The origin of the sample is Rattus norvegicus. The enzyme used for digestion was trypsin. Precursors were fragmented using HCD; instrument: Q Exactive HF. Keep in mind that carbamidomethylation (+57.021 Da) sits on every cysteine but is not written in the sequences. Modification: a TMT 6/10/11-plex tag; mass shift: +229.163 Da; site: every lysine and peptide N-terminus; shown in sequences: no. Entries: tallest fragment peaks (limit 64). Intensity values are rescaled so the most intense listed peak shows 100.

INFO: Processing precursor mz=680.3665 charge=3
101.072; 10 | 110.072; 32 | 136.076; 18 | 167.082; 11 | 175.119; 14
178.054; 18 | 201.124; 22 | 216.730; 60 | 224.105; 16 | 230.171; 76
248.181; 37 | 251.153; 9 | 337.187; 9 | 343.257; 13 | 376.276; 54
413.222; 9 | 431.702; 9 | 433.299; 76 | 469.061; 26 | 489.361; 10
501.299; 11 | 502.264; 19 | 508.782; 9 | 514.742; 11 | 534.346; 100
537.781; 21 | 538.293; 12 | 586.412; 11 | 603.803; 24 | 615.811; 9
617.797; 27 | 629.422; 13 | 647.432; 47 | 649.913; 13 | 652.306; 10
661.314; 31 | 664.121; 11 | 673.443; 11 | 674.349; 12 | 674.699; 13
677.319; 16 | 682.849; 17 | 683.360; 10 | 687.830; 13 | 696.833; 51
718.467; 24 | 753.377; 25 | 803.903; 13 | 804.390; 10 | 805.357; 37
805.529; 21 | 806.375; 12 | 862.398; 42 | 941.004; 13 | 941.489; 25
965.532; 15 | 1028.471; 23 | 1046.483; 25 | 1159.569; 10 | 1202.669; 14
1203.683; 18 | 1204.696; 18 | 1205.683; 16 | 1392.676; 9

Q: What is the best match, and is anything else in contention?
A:
#1 RDCLTQACSALTGK | secure, 99%

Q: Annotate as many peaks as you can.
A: 101.072 -> imm. Q, 230.171 -> intact tag, 251.153 -> b(2)++, 376.276 -> y(1)+, 433.299 -> y(2)+, 501.299 -> b(2)+, 502.264 -> b(6)++, 534.346 -> y(3)+, 537.781 -> b(7)++, 617.797 -> b(8)++, 629.422 -> y(4)-H2O+, 647.432 -> y(4)+, 652.306 -> b(9)-H2O++, 661.314 -> b(9)++, 687.830 -> b(10)-H2O++, 696.833 -> b(10)++, 718.467 -> y(5)+, 753.377 -> b(11)++, 803.903 -> b(12)++, 965.532 -> y(7)+

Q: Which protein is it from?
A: ADP-ribosylation factor-related protein 1 (Arfrp1, Q63055), residues 161 to 174.

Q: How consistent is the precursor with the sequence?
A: The calculated m/z comes out at 680.3641, for an error of +3.5 ppm.

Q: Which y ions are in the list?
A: y1, y2, y3, y4, y5 and y7.